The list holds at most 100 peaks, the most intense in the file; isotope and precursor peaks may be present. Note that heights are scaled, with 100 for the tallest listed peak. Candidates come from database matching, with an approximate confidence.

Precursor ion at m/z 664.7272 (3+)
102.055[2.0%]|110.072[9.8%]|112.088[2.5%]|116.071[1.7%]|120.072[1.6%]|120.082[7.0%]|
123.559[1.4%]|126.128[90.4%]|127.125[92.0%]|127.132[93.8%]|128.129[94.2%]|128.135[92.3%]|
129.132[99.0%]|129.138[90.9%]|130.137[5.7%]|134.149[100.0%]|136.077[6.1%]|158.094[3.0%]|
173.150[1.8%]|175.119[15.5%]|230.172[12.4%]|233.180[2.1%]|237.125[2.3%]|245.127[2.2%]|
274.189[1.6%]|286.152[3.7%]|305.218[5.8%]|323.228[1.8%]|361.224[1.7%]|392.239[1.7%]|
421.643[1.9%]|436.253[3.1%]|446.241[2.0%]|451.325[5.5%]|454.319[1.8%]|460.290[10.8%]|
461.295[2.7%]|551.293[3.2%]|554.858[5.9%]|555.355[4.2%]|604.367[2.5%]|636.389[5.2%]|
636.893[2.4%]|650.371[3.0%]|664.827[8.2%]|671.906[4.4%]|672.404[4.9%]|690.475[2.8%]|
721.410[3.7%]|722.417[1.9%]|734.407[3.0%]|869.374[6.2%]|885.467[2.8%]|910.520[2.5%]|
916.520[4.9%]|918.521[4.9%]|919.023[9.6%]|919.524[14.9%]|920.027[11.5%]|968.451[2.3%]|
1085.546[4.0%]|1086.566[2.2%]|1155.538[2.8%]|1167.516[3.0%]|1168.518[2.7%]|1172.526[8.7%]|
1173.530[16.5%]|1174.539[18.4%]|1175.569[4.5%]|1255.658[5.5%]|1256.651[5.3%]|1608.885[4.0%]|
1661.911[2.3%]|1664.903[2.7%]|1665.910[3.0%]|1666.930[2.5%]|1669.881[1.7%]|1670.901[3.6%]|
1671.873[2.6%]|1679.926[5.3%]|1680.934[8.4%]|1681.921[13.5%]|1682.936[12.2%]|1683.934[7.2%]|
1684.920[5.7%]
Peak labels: y(1) +R 175.119, y(4) +TFQ 551.293, y(5) +V 650.371, y(6) +A 721.410, y(9) +SNY 1085.546, y(11) +GL 1255.658, b(3) 2+ +(tmtpro)-K(tmtpro)GL 454.319, b(5) 2+ +SN 554.858, b(6) 2+ +Y 636.389, b(7) 2+ +A 671.906, y(1)-NH3 158.094, y(2)-NH3 286.152, R-NH3 immonium 112.088, F immonium 120.082, Y immonium 136.077, tag ion 305.218, tag reporter 126.128, tag reporter 127.125, tag reporter 127.132, tag reporter 128.129, tag reporter 128.135, tag reporter 129.132, tag reporter 129.138, tag reporter 130.137, tag reporter 134.149, b(5) 2+ M+1 555.355, b(6) 2+ M+1 636.893, b(7) 2+ M+1 672.404, y(6) M+1 722.417, y(11) M+1 1256.651
Best candidate: (tmtpro)-K(tmtpro)GLSNYAVTFQR
Posterior probability: 99%
Modifications: a TMTpro tag on the N-terminus and a TMTpro tag on K1; Calculated mass: 1991.1449 Da; Error: +7.4 ppm; Intensity explained: 75%; Cleavages seen: 7 of 11; Protein: Roundabout homolog 2 (Robo2, Q7TPD3); Protein's organism: Mus musculus; Observed mass: 1991.160 Da; Stretches of unproven order: G2-L3, S4-N5, T9-Q11

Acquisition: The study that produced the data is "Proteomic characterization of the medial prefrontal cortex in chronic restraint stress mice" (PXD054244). Taxon: Mus musculus. Sample details: material: medial prefrontal cortex. The protease here was trypsin. Mass spectrometer used: Orbitrap Fusion Lumos.